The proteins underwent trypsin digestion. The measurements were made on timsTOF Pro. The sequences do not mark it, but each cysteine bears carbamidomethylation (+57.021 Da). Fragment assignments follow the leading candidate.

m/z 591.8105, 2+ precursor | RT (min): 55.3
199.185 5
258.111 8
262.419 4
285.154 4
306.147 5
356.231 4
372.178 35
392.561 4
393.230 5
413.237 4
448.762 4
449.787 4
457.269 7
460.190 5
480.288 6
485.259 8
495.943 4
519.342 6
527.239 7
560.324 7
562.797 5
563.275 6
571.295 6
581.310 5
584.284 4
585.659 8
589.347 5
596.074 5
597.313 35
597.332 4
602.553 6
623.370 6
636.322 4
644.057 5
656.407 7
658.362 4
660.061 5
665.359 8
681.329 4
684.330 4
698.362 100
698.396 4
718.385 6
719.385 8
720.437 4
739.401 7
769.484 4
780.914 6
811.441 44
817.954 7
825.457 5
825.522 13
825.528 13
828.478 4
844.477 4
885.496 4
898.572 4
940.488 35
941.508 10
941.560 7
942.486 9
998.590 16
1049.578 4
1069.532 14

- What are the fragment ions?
  y5+ = 597.313, y6+ = 698.362, y7+ = 811.441, y8+ = 940.488, y9+ = 1069.532, b3+ = 372.178, b4+ = 485.259, y6-NH3+ = 681.329, int(TGF) = 306.147

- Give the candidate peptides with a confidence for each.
  LEEITGFFAR
Match probability: 0.99
Other possibilities: none

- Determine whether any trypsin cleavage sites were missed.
  None present.

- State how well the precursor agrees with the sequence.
  The deviation from the calculated m/z of 591.8113 is -1.4 ppm.

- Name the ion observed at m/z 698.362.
  m/z 698.362 is labelled y6+, which refers to the last 6 residues (TGFFAR), charge 1+.

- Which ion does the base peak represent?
  Ion: y6+. m/z: 698.362. Corresponds to the last 6 residues (TGFFAR), charge 1+.